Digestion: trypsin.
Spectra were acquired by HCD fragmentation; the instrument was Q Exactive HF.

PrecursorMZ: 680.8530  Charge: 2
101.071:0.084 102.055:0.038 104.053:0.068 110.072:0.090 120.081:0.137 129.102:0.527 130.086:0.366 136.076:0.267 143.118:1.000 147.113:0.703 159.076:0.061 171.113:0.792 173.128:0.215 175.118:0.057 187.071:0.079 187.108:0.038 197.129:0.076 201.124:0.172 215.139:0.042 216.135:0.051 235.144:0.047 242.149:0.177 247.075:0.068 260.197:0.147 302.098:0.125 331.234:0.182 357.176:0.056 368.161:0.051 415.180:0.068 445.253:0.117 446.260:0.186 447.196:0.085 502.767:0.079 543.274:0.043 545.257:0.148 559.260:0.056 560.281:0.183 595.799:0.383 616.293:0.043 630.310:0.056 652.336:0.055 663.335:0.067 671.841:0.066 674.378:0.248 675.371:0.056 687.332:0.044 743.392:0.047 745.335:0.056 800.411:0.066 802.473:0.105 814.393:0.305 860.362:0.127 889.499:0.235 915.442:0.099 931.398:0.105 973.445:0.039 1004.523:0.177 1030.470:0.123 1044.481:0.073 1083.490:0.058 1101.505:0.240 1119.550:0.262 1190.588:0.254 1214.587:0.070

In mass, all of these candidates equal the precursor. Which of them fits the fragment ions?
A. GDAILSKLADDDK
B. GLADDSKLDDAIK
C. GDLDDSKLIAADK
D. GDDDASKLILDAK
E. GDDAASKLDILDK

B, GLADDSKLDDAIK. Matched b and y ions by option: 6 for A, 24 for B, 3 for C, 5 for D and 3 for E.

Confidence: 99%
Assigned peaks: {"y1": 147.11, "y2": 260.20, "y3": 331.23, "y4": 446.26, "y6": 674.38, "y7": 802.47, "y8": 889.50, "y8^2": 445.25, "y9": 1004.52, "y9^2": 502.77, "y10": 1119.55, "y10^2": 560.28, "y11": 1190.59, "y11^2": 595.80, "y12^2": 652.34, "b2": 171.11, "b3": 242.15, "b4": 357.18, "b7": 687.33, "b8": 800.41, "b9": 915.44, "b10": 1030.47, "b11": 1101.51, "b12": 1214.59, "y1-H2O": 129.10, "y1-NH3": 130.09, "y5-H2O": 543.27, "b11-H2O": 1083.49, "a2": 143.12, "precursor-H2O^2": 671.84, "internal AD-CO": 159.08, "internal AD": 187.07, "internal SK": 216.14, "internal ADD": 302.10, "internal LADD": 415.18}